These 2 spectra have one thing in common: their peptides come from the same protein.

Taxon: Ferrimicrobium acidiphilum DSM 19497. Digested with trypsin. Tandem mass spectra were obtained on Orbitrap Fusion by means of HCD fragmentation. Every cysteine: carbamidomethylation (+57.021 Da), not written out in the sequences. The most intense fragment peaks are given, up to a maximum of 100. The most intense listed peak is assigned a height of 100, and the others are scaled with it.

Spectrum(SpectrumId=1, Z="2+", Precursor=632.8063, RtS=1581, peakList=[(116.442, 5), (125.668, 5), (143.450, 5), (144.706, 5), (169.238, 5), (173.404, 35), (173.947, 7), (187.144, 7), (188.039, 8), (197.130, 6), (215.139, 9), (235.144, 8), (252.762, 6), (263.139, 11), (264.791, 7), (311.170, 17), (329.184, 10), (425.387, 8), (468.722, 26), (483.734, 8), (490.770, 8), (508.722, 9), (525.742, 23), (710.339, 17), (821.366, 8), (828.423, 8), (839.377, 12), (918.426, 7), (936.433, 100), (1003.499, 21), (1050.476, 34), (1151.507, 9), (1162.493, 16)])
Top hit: LTNPQ[+0.9840]FEGQ[+0.9840]TK (confidence 0.99)
Labelled peaks: 187.144 (a2), 197.130 (b2-H2O), 215.139 (b2), 311.170 (b3-H2O), 329.184 (b3), 468.722 (y8^2), 525.742 (y9^2), 710.339 (y6), 821.366 (y7-H2O), 839.377 (y7), 918.426 (y8-H2O), 936.433 (y8), 1050.476 (y9), 1151.507 (y10)

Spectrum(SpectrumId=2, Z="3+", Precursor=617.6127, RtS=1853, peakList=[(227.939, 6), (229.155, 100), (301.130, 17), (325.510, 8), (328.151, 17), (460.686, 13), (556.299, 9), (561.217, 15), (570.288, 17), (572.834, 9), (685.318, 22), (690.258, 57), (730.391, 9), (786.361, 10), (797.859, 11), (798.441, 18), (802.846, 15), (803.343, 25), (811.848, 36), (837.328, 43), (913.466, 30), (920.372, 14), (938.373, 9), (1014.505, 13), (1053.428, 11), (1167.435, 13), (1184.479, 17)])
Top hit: HYEMEFTDGGKPTEPL (confidence 0.99)
Labelled peaks: 229.155 (y2), 301.130 (b2), 328.151 (internal PTE), 460.686 (b7-H2O^2), 556.299 (y5), 561.217 (b4), 690.258 (b5), 798.441 (y8), 802.846 (b14-H2O^2), 803.343 (b14-NH3^2), 811.848 (b14^2), 837.328 (b6), 913.466 (y9), 920.372 (b7-H2O), 938.373 (b7), 1014.505 (y10), 1167.435 (b10)

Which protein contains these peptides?
DNA topoisomerase (ATP-hydrolyzing) (gyrBR, A0A0D8FW09).

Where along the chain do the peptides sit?
HYEMEFTDGGKPTEPL (144-159), LTNPQFEGQTK (336-346).

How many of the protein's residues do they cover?
27 of 642 residues (4%).